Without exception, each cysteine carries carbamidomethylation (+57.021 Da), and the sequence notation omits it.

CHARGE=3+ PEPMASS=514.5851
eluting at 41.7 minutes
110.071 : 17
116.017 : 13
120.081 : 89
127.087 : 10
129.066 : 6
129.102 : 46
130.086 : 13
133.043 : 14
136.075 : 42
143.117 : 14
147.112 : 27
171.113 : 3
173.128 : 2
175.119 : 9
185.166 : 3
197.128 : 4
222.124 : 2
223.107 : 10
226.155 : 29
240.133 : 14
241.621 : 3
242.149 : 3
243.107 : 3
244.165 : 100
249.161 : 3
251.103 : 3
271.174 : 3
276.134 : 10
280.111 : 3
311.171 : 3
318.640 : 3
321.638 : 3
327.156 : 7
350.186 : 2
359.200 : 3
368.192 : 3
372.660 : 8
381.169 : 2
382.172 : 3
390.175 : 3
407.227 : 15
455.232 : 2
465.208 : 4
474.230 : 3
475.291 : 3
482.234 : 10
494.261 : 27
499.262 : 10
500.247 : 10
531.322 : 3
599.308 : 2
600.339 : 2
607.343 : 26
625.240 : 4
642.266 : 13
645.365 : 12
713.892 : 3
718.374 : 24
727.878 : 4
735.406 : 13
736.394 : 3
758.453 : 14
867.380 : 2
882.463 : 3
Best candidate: EKQNCFQISYPK (99%)
Molecular formula: C68H104N18O21S; Calculated monoisotopic mass: 1540.7344 Da; Precursor error: -0.6 ppm; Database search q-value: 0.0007; Taxon: Dreissena polymorpha; Measured neutral mass: 1540.733 Da; Stretches of unproven order: E1-N4
Assignments:
mz,ion
120.081,imm(F)
129.102,y1-H2O
130.086,y1-NH3
133.043,imm(C(cam))
136.075,imm(Y)
147.112,y1
223.107,internal SY-CO
226.155,y2-H2O
240.133,b2-H2O
241.621,b4-H2O²⁺
242.149,internal QI
243.107,internal QN
244.165,y2
251.103,internal SY
276.134,internal FQ
321.638,b5-H2O²⁺
359.200,y6-H2O²⁺
368.192,b3-H2O
407.227,y3
482.234,b4-H2O
494.261,y4
500.247,b4
607.343,y5
642.266,b5-H2O
718.374,y6-NH3
735.406,y6
882.463,y7

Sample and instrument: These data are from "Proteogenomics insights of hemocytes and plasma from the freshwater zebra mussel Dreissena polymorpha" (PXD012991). Organism(s): Dreissena polymorpha. Proteins were digested with trypsin. The instrument used was Q Exactive.